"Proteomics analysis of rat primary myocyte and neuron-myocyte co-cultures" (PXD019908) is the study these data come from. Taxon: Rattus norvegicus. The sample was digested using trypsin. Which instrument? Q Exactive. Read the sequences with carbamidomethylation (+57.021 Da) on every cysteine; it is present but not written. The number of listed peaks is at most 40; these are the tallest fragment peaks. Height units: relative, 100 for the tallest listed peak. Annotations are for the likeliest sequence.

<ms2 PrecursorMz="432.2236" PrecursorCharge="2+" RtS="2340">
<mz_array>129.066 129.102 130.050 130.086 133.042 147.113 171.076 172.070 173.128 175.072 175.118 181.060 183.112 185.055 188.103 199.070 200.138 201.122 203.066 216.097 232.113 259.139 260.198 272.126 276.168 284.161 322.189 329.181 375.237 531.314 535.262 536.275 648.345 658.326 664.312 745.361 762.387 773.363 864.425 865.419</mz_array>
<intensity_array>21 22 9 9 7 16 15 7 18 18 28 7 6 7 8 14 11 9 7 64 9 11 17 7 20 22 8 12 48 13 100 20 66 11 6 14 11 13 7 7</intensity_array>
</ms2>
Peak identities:
  175.118 y1 +R
  276.168 y2 +T
  375.237 y3 +V
  535.262 y4 +C
  648.345 y5 +I
  762.387 y6 +N
  216.097 b2 +TN
  329.181 b3 +I
  259.139 y2-NH3
  745.361 y6-NH3
  199.070 b2-NH3
  188.103 a2
  173.128 internal VT-CO
  183.112 internal VT-H2O
  201.122 internal VT
  133.042 C(cam) immonium
Matches:
- TNICVTR: very high, 99%
Formula: C34H62N12O12S
Monoisotopic mass: 862.4331 Da
Explained intensity: 60%
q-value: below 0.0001
Protein: Long-chain specific acyl-CoA dehydrogenase, mitochondrial (Acadl, P15650)
Position in protein: 339-345
Measured neutral mass: 862.433 Da